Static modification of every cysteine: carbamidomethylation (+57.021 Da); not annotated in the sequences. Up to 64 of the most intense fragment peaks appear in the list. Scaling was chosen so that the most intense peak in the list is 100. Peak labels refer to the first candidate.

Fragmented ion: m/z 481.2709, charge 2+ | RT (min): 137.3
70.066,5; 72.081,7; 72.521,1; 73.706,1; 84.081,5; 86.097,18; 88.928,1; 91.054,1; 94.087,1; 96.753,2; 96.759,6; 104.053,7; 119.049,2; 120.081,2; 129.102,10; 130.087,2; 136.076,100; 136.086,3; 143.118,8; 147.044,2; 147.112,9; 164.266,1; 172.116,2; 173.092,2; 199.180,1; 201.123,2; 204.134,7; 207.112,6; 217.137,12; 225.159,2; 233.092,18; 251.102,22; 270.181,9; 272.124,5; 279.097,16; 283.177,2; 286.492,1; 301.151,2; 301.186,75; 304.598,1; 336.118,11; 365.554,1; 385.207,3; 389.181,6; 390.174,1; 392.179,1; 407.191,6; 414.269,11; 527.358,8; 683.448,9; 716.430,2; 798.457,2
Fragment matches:
* 147.112 = y1+ +K
* 204.134 = y2+ +G
* 301.186 = y3+ +P
* 414.269 = y4+ +L
* 527.358 = y5+ +I
* 683.448 = y7+ +GV
* 279.097 = b2+ +YD
* 336.118 = b3+ +G
* 129.102 = y1-H2O+
* 130.087 = y1-NH3+
* 283.177 = y3-H2O+
* 251.102 = a2+
* 270.181 = int GVI
* 272.124 = int DGV
* 385.207 = int DGVI
* 70.066 = immonium P
* 72.081 = immonium V
* 84.081 = immonium K-NH3
* 86.097 = immonium L/I
* 136.076 = immonium Y
Top candidate: YDGVILPGK
Match confidence: 0.99
PTMs: none | Molecular formula: C45H72N10O13 | Monoisotopic mass: 960.5280 Da | Precursor error: -0.8 ppm | Share of listed intensity explained: 76% | Bonds covered: 7 of 8 | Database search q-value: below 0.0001 | Stretches of unproven order: Y1-D2

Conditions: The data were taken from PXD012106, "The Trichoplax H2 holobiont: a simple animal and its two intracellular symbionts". Sample: Trichoplax sp. H2. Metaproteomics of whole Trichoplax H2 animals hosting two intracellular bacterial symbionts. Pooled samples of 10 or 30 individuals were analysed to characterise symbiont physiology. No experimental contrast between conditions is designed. The sample: material: whole animals. Digestion: trypsin. Spectra were acquired by HCD fragmentation; the instrument was Q Exactive.